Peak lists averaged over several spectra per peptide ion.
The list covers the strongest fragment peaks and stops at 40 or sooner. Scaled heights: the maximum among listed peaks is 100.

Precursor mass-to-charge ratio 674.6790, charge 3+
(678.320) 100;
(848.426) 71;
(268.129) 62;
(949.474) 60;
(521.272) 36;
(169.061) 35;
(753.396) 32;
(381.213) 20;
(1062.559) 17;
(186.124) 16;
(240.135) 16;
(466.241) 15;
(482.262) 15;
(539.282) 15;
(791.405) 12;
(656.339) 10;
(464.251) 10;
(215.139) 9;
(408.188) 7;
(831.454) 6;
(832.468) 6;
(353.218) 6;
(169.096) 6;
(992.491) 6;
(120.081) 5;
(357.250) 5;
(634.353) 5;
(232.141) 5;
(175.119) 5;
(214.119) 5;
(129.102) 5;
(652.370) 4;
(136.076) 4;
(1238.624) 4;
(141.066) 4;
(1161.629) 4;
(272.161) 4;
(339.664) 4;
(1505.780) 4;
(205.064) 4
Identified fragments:
ion	m/z
y1 +R	175.119
y2 +G	232.141
y9	992.491
y11 +FV	1238.624
y14 +PAV	1505.780
y14++	753.396
b2 +NV	214.119
b13-H2O++	656.339
a2	186.124
immonium F	120.081
Candidate: NVM(ox)GVPAVFVNGKEFGQGR
Certainty: highly likely, 90%
Molecular formula: C89H140N26O26S; Explained intensity: 14%; Bond coverage: 6 of 18; Source protein: Alkyl hydroperoxide reductase subunit F (ahpF, P35340); Protein positions: 167-185

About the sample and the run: Organism: Escherichia coli. The data were collected using HCD fragmentation.